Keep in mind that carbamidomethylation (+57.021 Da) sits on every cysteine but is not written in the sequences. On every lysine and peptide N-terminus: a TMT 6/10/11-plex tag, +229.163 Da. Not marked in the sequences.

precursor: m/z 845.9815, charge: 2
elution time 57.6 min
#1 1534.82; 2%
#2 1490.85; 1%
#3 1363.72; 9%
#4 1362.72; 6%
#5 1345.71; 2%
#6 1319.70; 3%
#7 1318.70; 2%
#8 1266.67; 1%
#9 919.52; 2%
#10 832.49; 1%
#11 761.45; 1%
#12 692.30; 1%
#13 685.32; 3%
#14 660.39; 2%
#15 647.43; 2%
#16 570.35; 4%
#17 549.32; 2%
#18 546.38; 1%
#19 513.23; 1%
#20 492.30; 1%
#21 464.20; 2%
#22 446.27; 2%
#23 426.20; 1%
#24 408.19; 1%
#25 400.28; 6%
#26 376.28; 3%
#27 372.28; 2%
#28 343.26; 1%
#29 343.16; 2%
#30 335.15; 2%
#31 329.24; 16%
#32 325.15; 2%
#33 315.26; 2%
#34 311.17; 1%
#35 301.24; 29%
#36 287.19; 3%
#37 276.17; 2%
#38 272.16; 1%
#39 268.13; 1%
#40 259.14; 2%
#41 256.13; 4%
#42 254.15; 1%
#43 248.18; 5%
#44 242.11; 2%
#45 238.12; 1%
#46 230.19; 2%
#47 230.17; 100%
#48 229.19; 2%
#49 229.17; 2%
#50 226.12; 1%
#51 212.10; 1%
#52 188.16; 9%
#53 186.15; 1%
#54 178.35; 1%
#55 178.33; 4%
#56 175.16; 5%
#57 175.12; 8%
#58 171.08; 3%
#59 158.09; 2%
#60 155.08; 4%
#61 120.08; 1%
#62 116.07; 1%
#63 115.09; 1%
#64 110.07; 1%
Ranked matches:
1) VPGTSTSATLTGLTR (98%)
Chemical formula: C69[13C]4H128N19[15N]O25 | Calculated mass: 1689.9464 Da | Intensity explained: 65% | Bond coverage: 8 of 14 | Protein: Fibronectin (FN1, P02751) | Organism: Homo sapiens | Measured neutral mass: 1689.948 Da | Order not shown by the fragments: P2-T6, L10-T11, G12-L13
Fragment matches: tag ion 230.17; a1 301.24; b1 329.24; y14 isotope 1363.72; y1 175.12; y14 1362.72; PGT internal 256.13; y1-NH3 158.09; y2-NH3 259.14; PGTS internal 343.16; y4 446.27; y9 919.52; y2 276.17; y6 660.39; PGT-H2O internal 238.12; y7 761.45; LTG-H2O internal 254.15; LTG internal 272.16; y8 832.49

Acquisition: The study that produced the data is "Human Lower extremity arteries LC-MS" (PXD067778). In terms of species, the sample is from Homo sapiens. Sample conditions: material: lower extremity artery. Cleavage enzyme: trypsin. MS2 spectra: HCD, acquired on TripleTOF 5600.